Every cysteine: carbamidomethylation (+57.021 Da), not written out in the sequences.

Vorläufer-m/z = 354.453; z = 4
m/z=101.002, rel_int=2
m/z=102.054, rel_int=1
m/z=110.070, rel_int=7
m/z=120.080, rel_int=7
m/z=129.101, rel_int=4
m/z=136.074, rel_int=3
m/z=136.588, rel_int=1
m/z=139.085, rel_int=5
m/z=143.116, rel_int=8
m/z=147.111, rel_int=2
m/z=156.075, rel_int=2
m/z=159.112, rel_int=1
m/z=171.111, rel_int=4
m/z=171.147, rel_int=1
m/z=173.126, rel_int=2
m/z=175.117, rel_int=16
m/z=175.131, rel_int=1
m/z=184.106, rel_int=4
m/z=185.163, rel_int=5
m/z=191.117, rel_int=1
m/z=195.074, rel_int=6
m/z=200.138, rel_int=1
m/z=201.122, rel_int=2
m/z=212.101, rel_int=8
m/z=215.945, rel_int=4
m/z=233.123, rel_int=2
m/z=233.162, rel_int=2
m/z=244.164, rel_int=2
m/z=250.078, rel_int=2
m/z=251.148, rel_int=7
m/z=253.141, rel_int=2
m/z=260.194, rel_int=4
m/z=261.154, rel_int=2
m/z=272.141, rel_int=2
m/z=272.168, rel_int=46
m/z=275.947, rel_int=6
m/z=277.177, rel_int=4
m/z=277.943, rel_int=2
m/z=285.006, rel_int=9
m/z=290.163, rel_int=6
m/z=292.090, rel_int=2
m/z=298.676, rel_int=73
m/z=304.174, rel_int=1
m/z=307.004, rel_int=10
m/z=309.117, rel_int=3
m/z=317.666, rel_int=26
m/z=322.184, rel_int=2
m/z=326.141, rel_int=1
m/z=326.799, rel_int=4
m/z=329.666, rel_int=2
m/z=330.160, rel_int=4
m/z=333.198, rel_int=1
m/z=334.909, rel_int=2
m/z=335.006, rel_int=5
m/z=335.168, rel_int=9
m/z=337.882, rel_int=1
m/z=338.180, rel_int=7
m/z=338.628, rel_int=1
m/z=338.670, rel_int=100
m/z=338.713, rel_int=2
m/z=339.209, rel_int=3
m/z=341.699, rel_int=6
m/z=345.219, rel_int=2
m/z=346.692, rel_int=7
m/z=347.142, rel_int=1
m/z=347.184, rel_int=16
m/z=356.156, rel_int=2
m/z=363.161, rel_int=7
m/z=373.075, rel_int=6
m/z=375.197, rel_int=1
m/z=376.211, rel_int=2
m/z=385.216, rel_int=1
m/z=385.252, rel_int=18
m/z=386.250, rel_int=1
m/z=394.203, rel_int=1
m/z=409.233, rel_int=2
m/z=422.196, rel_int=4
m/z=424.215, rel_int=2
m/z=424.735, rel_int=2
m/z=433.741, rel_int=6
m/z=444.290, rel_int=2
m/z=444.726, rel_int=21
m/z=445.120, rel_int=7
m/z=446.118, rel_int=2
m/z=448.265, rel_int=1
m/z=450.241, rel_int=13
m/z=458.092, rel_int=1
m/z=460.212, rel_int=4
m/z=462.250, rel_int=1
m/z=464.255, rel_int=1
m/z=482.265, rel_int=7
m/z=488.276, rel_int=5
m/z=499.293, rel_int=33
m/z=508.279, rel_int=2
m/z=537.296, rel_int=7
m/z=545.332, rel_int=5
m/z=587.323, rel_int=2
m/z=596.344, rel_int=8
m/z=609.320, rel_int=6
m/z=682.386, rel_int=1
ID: HLAQVPSHTVVAR
Estimated probability: 90%
Chemical formula: C62H103N21O17 | Monoisotopic mass: 1413.7841 Da | Source protein: Serotransferrin (TF, P02787) | Organism: Homo sapiens | Measured neutral mass: 1413.783 Da | Cleavage: one end was not made by the enzyme
Peak labels:
m/z 175.12: y1
m/z 345.22: y3
m/z 444.29: y4
m/z 545.33: y5
m/z 682.39: y6
m/z 341.70: y6++
m/z 385.22: y7++
m/z 433.74: y8++
m/z 251.15: b2
m/z 322.18: b3
m/z 450.24: b4
m/z 376.21: y7-H2O++
m/z 424.74: y8-H2O++
m/z 304.17: b3-H2O
m/z 110.07: imm(H)

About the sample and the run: The origin of the sample is Homo sapiens. Experimental condition: material: tracheal aspirate; clinical group: intubated premature infant with lung injury. Peptides were generated by digestion with trypsin. Acquisition details: instrument Q Exactive, fragmentation HCD.